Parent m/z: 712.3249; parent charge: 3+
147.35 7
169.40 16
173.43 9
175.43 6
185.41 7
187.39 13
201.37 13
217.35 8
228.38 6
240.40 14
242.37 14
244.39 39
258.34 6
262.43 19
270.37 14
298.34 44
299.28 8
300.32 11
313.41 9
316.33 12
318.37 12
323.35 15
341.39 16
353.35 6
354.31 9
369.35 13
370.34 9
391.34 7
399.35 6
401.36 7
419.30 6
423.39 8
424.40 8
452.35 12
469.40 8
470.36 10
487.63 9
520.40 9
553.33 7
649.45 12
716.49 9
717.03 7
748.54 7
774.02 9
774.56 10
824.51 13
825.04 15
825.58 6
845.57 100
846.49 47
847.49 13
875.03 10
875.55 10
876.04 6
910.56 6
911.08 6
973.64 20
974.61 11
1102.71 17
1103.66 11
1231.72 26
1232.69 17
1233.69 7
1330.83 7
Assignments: 175.43: y1 +R; 262.43: y2 +S; 391.34: y3 +E; 520.40: y4 +E; 649.45: y5 +E; 748.54: y6 +V; 845.57: y7 +P; 423.39: y7(2+); 973.64: y8 +K; 487.63: y8(2+); 1102.71: y9 +E; 1231.72: y10 +E; 1330.83: y11 +V; 716.49: y12(2+) +T; 774.02: y13(2+) +D; 824.51: y14(2+) +T; 875.03: y15(2+) +T; 910.56: y16(2+) +A; 316.33: b3 +EGE; 298.34: b3-18; 369.35: b4-18; 470.36: b5-18; 846.49: y7 M+1; 974.61: y8 M+1; 1103.66: y9 M+1; 1232.69: y10 M+1
Ranking:
- EGEATTDTVEEKPVEEESR - 0.99
PTMs: none
Monoisotopic mass: 2133.9550 Da
Error: -1.0 ppm
Cleavages seen: 16 of 18
Protein match: Plasminogen activator inhibitor 1 RNA-binding protein isoform X1 (409410, A0A7M7R632)
Position in protein: 251-269
Neutral mass: 2133.953 Da

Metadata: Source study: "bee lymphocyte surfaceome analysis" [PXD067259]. Sample species: Apis mellifera. Sample details: material: hemocytes; extract: cell-surface tryptic shaving peptides. Protein cleavage by trypsin. Measured on Orbitrap Exploris 240 (HCD). Low-resolution MS/MS; allow 0.5 m/z on fragment masses.